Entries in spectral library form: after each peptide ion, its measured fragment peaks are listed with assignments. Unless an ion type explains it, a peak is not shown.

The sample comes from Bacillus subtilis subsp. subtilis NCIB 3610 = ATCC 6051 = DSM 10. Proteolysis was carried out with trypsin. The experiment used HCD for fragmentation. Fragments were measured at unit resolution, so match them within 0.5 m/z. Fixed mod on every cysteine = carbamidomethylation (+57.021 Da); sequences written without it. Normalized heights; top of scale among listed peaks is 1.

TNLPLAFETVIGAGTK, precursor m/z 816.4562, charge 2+
216.09/1.000[b2] 311.17/0.100[b3-H2O]
312.18/0.321[b3-NH3] 329.19/0.164[b3]
398.18/0.105[a4] 409.17/0.113[b4-NH3]
416.17/0.103[y5-NH3] 426.18/0.093[b4]
433.22/0.277[y5] 528.25/0.141[y6-H2O]
546.22/0.277[y6] 652.30/0.205[y13^2]
746.37/0.176[y8] 875.38/0.169[y9]
1022.45/0.236[y10] 1023.44/0.161[y10 iso1]
1093.47/0.364[y11] 1094.46/0.154[y11 iso1]
Posterior probability: 99%

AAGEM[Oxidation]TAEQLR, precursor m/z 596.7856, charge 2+
288.17/0.232[y2] 301.10/0.115[a4]
311.13/0.027[b4-H2O] 329.17/0.171[b4]
416.27/0.346[y3] 417.24/0.092[y3 iso1]
423.93/0.328[y7-H2O^2] 432.82/0.272[y7^2]
458.23/0.032[b5-H2O] 476.03/0.103[b5]
516.86/0.235[y9-H2O^2] 525.83/0.113[y9^2]
545.22/0.575[y4] 546.31/0.111[y4 iso1]
559.17/0.060[b6-H2O] 561.43/0.147[y10^2]
577.17/0.027[b6] 587.92/0.087[precursor-H2O^2]
616.32/0.779[y5] 617.42/0.075[y5 iso1]
699.35/0.191[y6-H2O] 717.33/1.000[y6]
718.42/0.188[y6 iso1] 864.36/0.504[y7]
865.42/0.125[y7 iso1] 993.34/0.066[y8]
994.29/0.028[y8 iso1] 1050.45/0.259[y9]
1051.47/0.107[y9 iso1]
Posterior probability: 99%

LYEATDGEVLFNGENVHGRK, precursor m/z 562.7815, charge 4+
285.13/0.292[y2-H2O] 360.19/0.099[y3]
505.94/0.296[y9^2] 579.54/0.387[y10^2]
822.39/0.295[y7-NH3] 823.40/0.095[y7-NH3 iso1]
839.30/1.000[y7]
Posterior probability: 99%

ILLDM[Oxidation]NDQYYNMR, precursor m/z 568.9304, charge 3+
227.12/0.429[b2] 312.21/0.133[a3]
420.14/0.555[y3] 495.21/0.142[y7^2]
583.19/1.000[y4] 746.24/0.720[y5]
747.28/0.199[y5 iso1]
Posterior probability: 99%